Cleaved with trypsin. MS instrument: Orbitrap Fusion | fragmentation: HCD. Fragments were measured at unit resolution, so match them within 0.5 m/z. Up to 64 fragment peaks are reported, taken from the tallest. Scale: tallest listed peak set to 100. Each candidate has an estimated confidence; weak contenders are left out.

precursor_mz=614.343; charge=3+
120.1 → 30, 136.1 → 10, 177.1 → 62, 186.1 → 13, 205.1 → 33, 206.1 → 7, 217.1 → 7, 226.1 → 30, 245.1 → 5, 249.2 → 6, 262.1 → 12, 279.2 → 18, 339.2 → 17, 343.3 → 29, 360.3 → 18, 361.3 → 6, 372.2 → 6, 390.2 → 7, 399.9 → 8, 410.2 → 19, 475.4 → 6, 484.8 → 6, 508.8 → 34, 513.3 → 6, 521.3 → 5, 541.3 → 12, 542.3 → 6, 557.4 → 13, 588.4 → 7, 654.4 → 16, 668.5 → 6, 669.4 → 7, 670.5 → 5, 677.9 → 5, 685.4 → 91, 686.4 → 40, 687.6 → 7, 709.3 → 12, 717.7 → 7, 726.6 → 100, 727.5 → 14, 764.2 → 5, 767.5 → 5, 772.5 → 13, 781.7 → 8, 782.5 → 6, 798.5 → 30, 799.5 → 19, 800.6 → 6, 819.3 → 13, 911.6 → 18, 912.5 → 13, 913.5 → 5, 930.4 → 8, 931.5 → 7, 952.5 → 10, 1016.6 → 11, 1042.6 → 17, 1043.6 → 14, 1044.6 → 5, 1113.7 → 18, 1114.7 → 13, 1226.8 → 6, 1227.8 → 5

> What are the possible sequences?
- GFGQPQLAMILPLDGRK - 0.99

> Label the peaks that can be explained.
120.1 [Imm-F] | 177.1 [a(2)] | 205.1 [b(2)] | 262.1 [b(3)] | 343.3 [y(6)^2+ or y(3)-17] | 360.3 [y(3)] | 361.3 [y(3) iso1] | 390.2 [b(4)] | 399.9 [y(7)^2+] | 475.4 [y(4)] | 557.4 [y(10)^2+] | 588.4 [y(5)] | 668.5 [y(6)-17] | 677.9 [y(12)^2+] | 685.4 [y(6)] | 686.4 [y(6) iso1] | 726.6 [y(13)^2+] | 781.7 [y(14)-18^2+] | 798.5 [y(7)] | 819.3 [y(15)^2+] | 911.6 [y(8)] | 930.4 [b(9)] | 1042.6 [y(9)] | 1113.7 [y(10)] | 1114.7 [y(10) iso1] | 1226.8 [y(11)] | 1227.8 [y(11) iso1]

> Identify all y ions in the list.
y3, y4, y5, y6, y7, y8, y9, y10, y11, y12, y13 and y15.

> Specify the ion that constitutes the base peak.
Peak m/z 726.6 -> y(13)^2+: the last 13 residues (PQLAMILPLDGRK), charge 2+.

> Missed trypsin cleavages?
Missed sites: 1, after R16.